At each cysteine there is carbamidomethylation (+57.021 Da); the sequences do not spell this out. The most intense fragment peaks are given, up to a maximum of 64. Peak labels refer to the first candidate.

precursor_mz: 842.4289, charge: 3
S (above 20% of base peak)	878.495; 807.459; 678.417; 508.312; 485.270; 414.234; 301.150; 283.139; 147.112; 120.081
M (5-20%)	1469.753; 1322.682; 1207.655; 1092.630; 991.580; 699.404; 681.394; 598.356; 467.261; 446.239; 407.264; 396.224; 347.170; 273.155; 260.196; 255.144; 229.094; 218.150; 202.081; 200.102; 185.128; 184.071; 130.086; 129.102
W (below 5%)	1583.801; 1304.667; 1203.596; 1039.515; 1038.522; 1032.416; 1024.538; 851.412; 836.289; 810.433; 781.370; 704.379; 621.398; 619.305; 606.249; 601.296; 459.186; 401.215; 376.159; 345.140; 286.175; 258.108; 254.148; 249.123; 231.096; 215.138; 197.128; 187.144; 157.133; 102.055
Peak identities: E immonium = 102.055 | F immonium = 120.081 | y1-H2O = 129.102 | y1-NH3 = 130.086 | y1 = 147.112 | int(LA-CO) = 157.133 | b2-H2O = 184.071 | int(LA) = 185.128 | int(LT-CO) = 187.144 | int(LT-H2O) = 197.128 | b2 = 202.081 | int(LT) = 215.138 | int(NN) = 229.094 | int(TE) = 231.096 | int(TF) = 249.123 | int(AEG) = 258.108 | y2 = 260.196 | a3 = 273.155 | b3-H2O = 283.139 | int(ALT) = 286.175 | b3 = 301.150 | int(TEN) = 345.140 | int(NNF) = 376.159 | b4-H2O = 396.224 | y3 = 407.264 | b4 = 414.234 | b5-H2O = 467.261 | b5 = 485.270 | y4 = 508.312 | b6 = 598.356 | y5 = 621.398 | y6 = 678.417 | b7-H2O = 681.394 | b7 = 699.404 | y7 = 807.459 | b8-H2O = 810.433 | y8 = 878.495 | y9 = 991.580 | b10-H2O = 1038.522 | y10 = 1092.630 | b11 = 1203.596 | y11 = 1207.655 | y12-H2O = 1304.667 | y12 = 1322.682 | y13 = 1469.753 | y14 = 1583.801
Hits:
1. (carb)-GTVLALTENNFDDTIAEGITFIK - 0.99
Modifications: carbamylation on the N-terminus
Formula: C112H177N27O39
Precursor error: -1.9 ppm
From protein: Thioredoxin domain-containing protein 5 (TXNDC5, Q8NBS9)
Residues: 322-344
Species: Homo sapiens
Order taken from the database: G1-T2, E8-N9

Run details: In terms of species, the sample is from Homo sapiens. The sample: material: cell line; strain: 59M. Cleavage enzyme: trypsin. How were the ions fragmented? By HCD.